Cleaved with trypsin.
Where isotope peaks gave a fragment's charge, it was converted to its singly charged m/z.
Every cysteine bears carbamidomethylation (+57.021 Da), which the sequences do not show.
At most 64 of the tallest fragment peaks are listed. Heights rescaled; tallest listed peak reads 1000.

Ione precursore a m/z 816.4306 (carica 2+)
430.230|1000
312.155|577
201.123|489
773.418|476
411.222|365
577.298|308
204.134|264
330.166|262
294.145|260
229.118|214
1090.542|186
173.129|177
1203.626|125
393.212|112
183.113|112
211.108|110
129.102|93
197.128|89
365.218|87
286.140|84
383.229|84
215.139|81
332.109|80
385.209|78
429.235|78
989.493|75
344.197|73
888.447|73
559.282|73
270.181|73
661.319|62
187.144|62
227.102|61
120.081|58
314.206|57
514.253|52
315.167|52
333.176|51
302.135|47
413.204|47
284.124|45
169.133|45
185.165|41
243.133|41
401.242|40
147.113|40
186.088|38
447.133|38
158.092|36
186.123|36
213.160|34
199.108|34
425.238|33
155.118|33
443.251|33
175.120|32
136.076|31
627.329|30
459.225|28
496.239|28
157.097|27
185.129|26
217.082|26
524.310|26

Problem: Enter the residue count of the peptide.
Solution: A total of 15 residues.

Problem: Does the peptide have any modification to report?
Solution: None.

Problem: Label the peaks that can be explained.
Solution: 147.113: y1, 204.134: y2, 333.176: y3, 430.230: y4, 577.298: y5, 773.418: y7, 888.447: y8, 989.493: y9, 1090.542: y10, 1203.626: y11, 229.118: b2, 330.166: b3, 429.235: b4, 129.102: y1-H2O, 186.123: y2-H2O, 315.167: y3-H2O, 413.204: y4-NH3, 559.282: y5-H2O, 211.108: b2-H2O, 312.155: b3-H2O, 411.222: b4-H2O, 524.310: b5-H2O, 201.123: a2, 401.242: a4, 169.133: int. PV-CO, 185.165: int. VI-CO, 187.144: int. IT-CO, 197.128: int. PV, 199.108: int. PE-CO, 213.160: int. VI, 215.139: int. IT, 217.082: int. TD, 227.102: int. PE, 284.124: int. PEG, 314.206: int. TVI, 344.197: int. PVF, 459.225: int. DPVF, 120.081: imm F

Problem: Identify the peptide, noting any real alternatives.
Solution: EVTVITTDPVFPEGK, 99%

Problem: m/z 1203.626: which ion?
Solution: The ion at m/z 1203.626 is y11, corresponding to the last 11 residues (ITTDPVFPEGK), charge 1+.